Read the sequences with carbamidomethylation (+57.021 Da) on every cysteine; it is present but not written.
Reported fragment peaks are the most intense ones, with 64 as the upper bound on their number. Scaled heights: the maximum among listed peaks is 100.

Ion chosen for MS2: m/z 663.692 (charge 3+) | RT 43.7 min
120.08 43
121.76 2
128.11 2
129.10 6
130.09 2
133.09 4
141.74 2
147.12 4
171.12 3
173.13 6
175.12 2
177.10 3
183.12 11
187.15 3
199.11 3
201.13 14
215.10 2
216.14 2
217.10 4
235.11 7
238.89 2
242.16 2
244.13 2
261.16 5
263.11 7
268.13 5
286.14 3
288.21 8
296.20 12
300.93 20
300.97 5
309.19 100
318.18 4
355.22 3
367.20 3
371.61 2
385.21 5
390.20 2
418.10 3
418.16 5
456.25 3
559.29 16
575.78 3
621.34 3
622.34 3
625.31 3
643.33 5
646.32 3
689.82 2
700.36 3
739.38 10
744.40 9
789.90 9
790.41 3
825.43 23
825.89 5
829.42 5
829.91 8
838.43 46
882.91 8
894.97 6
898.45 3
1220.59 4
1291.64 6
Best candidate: VTIPTSVAFNTNPEKENK (very strong)
Modifications: none; Chemical formula: C87H141N23O30; Intensity explained: 49%; Bond coverage: 10 of 17; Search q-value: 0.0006; Protein: Cell surface protein (CKN69_00670, A0A2R7ZYY7); Residues: 79-96; Organism: Carnobacterium divergens
Ion assignments:
147.12: y1
261.16: y2
390.20: y3
744.40: y6
1220.59: y10
1291.64: y11
646.32: y11 2+
739.38: y13 2+
789.90: y14 2+
838.43: y15 2+
559.29: y15 3+
894.97: y16 2+
201.13: b2
129.10: y1-H2O
130.09: y1-NH3
244.13: y2-NH3
829.42: y15-H2O 2+
829.91: y15-NH3 2+
183.12: b2-H2O
296.20: b3-H2O
173.13: a2
171.12: internal VA
199.11: internal PT
268.13: internal PTS-H2O
286.14: internal PTS
385.21: internal PTSV
456.25: internal PTSVA
120.08: immonium F

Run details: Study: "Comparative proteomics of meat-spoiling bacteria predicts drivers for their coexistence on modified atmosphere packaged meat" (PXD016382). Conditions of this sample: material: bacterial cells; medium: meat simulation medium; time: exponential growth phase. The digestion used trypsin. Fragment spectra were generated by HCD and measured on Q Exactive HF-X.